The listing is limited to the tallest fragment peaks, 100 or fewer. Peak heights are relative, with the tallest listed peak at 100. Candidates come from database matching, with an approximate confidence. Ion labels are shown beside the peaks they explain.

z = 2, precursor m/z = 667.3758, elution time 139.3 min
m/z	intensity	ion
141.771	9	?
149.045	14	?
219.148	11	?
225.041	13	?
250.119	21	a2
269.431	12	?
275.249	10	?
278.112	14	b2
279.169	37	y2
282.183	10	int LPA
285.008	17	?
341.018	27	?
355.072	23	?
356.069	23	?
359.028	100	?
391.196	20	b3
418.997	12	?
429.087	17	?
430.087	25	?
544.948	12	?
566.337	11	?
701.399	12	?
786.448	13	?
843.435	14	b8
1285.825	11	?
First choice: NYLPAINGIVFL
Estimated probability: 85%
Other possibilities: other (prob. 15%)
PTMs: none | Monoisotopic mass: 1332.7442 Da | Error: -5.3 ppm | Backbone bonds with an ion: 4 of 11 | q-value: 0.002 | Precursor neutral mass: 1332.737 Da | Termini: one end was not made by the enzyme | Stretches of unproven order: N1-Y2, P4-G8, I9-V10, F11-L12

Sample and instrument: Sample source (organism): Cricetulus griseus. Experimental condition: strain: CHO-K1 (monoclonal antibody producing); material: cells; medium: SFM-II; treatment: 37 °C (no shift). Digested with trypsin. Spectra were recorded on Orbitrap Eclipse using HCD fragmentation.